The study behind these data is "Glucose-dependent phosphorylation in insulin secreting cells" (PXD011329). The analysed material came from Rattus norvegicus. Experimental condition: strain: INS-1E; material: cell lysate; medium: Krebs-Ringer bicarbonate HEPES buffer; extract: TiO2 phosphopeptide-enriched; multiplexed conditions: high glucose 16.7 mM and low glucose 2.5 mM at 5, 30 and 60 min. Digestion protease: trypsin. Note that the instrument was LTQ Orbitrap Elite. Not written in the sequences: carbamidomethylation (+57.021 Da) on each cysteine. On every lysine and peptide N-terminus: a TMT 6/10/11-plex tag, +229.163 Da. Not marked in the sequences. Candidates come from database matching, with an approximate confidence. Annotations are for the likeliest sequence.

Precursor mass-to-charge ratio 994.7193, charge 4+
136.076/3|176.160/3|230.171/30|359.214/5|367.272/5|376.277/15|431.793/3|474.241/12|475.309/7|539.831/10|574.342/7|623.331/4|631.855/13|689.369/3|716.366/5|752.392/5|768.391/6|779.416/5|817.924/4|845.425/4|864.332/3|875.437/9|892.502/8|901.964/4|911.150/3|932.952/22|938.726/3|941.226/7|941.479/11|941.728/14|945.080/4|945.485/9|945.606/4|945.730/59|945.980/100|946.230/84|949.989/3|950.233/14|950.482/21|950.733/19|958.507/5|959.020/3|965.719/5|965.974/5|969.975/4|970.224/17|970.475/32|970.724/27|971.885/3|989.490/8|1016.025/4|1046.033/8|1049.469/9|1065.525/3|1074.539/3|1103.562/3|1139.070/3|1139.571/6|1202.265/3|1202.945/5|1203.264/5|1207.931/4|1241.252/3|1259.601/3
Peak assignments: {"376.277": "y1 +K", "367.272": "y2²⁺ +K", "431.793": "y3²⁺ +E", "475.309": "y4²⁺ +S", "539.831": "y5²⁺ +E", "623.331": "y6²⁺ +S(+79.97)", "359.214": "b1 +E", "474.241": "b2 +D", "716.366": "b4 +LE", "1049.469": "b7 +SMD", "768.391": "b9²⁺ +KE", "817.924": "b10²⁺ +V", "875.437": "b11²⁺ +D", "932.952": "b12²⁺ +D", "989.490": "b13²⁺ +I", "1046.033": "b14²⁺ +L", "1074.539": "b15²⁺ +G", "1139.070": "b16²⁺ +E", "574.342": "y6-H3PO4²⁺", "631.855": "y7-H3PO4²⁺", "689.369": "y8-H3PO4²⁺", "1259.601": "b19-H3PO4²⁺", "970.224": "prec-H3PO4⁴⁺", "230.171": "whole tag", "970.475": "prec-H3PO4⁴⁺ isotope", "970.724": "prec-H3PO4⁴⁺ 2nd isotope", "1139.571": "b16²⁺ isotope"}
Peptide call: EDLESMDKEVDDILGEGS(+79.97)DDS(+79.97)ESEKK
Certainty: 0.95
Mods: phosphorylation on S18 and phosphorylation on S21 | Theoretical neutral mass: 3974.8292 Da | Share of listed intensity explained: 38% | Backbone bonds with an ion: 18 of 25 | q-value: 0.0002 | Residues whose order the peaks leave open: L3-E4, S5-D7, K8-E9, G17-D20